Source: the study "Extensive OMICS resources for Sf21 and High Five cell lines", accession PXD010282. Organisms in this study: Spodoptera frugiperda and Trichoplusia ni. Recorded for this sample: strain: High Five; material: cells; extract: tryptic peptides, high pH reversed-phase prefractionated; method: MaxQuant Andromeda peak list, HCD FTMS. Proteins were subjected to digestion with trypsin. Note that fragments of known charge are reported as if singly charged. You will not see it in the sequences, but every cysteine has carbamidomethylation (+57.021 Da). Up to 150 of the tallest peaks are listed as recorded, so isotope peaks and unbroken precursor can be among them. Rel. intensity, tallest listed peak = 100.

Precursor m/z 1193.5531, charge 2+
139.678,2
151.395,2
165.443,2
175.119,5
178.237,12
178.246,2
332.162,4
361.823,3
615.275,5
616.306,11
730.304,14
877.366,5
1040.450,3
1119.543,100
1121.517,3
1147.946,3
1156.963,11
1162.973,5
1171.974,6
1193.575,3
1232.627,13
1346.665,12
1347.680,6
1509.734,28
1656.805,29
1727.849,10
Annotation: 175.12 y1; 332.16 int(PYA); 615.28 int(PEGPYA); 616.31 y6; 730.30 b7; 877.37 b8; 1119.54 y11; 1232.63 y12; 1346.67 y13; 1509.73 y14; 1656.81 y15; 1727.85 y16
First choice: DPEGPYAFYNIPYATAPTGADR (very likely, 90%)
Calculated monoisotopic mass: 2385.0913 Da
Mass error: +0.1 ppm
Bond coverage: 8 of 21
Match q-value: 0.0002
Stretches of unproven order: D1-Y6, P12-A16, P17-D21